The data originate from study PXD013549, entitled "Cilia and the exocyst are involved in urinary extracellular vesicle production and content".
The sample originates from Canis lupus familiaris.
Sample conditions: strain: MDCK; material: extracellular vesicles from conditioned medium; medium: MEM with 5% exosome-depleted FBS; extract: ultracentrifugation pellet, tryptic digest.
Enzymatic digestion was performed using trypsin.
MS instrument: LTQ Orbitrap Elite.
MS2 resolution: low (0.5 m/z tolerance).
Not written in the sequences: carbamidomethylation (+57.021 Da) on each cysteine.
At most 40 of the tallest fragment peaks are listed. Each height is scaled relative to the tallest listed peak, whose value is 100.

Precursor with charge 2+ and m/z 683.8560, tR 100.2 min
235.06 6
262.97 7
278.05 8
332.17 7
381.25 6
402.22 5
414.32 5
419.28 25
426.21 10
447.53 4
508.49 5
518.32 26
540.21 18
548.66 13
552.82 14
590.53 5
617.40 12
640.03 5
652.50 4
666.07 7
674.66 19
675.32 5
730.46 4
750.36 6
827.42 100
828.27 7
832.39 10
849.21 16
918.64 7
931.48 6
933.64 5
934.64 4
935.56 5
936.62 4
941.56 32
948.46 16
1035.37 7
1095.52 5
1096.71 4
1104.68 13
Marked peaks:
y3 332.17
y4 419.28
y5 518.32
y6 617.40
y7 730.46
y8 827.42
y8²⁺ 414.32
y9 941.56
y10 1104.68
y10²⁺ 552.82
b2 262.97
b3 426.21
b4 540.21
b6 750.36
b8 948.46
y4-NH3 402.22
b7-NH3 832.39
b8-NH3 931.48
a2 235.06
precursor-H2O²⁺ 674.66
y8 13C 828.27
Candidates, best first:
- DFYNPLVVSGQK	0.99
Modifications: none
Chemical formula: C63H95N15O19
Share of listed intensity explained: 74%
Bond coverage: 8 of 11
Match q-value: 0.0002
Precursor neutral mass: 1365.697 Da
Order not fixed by the main ion series: D1-F2, G10-K12